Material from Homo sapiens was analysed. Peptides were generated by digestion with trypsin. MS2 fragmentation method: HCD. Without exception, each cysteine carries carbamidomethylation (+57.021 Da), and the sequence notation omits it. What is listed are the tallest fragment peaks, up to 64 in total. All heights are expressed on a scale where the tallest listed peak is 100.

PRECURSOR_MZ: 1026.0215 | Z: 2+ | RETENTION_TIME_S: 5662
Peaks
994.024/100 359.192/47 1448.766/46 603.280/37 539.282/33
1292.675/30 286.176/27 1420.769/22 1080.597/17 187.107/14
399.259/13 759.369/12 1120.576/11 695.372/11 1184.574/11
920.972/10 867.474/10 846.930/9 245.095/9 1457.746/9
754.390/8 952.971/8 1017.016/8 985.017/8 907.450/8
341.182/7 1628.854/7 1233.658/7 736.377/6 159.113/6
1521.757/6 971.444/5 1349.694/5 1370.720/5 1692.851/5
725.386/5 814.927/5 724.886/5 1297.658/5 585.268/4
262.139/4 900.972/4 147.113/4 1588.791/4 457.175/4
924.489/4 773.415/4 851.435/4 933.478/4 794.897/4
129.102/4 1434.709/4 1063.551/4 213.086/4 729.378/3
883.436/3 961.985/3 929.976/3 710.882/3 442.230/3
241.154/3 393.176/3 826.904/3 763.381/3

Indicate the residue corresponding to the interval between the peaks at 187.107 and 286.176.
The difference is 99.069, which corresponds to valine (V), residue mass 99.068.

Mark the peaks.
y1-H2O = 129.102, y1 = 147.113, a2 = 159.113, b2 = 187.107, PD internal = 213.086, PM(+15.99) internal = 245.095, y2 = 262.139, b3 = 286.176, y3-H2O = 341.182, y3 = 359.192, b4 = 399.259, y4-CH4SO = 442.230, PM(+15.99)PD internal = 457.175, y5-CH4SO = 539.282, y5-H2O = 585.268, y5 = 603.280, y7-CH4SO = 695.372, b14++ = 724.886, b14++ iso1 = 725.386, b7-H2O = 736.377, b7 = 754.390, y7 = 759.369, b15++ = 773.415, y15-CH4SO++ = 794.897, y15++ = 826.904, b16++ = 846.930, y16-CH4SO++ = 851.435, b8 = 867.474, y16++ = 883.436, y9-CH4SO = 907.450, b9 = 924.489, b18++ = 952.971, y9 = 971.444, precursor-CH4SO++ = 994.024, precursor-H2O++ = 1017.016, y10-CH4SO = 1063.551, b10 = 1080.597, y11-CH4SO = 1120.576, y11 = 1184.574, y12-CH4SO = 1233.658, b12 = 1292.675, y12 = 1297.658, b13 = 1349.694, y13-CH4SO = 1370.720, a14 = 1420.769, y13 = 1434.709, b14 = 1448.766, y14-CH4SO = 1457.746, y14 = 1521.757, y15-CH4SO = 1588.791, b16-CH4SO = 1628.854, b16 = 1692.851

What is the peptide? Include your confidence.
SVVLMSHLGRPDGVPM(+15.99)PDK, 99%

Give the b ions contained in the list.
b2, b3, b4, b7, b8, b9, b10, b12, b13, b14, b15, b16 and b18.

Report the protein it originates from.
Phosphoglycerate kinase 1 (PGK1, P00558), residues 57 to 75.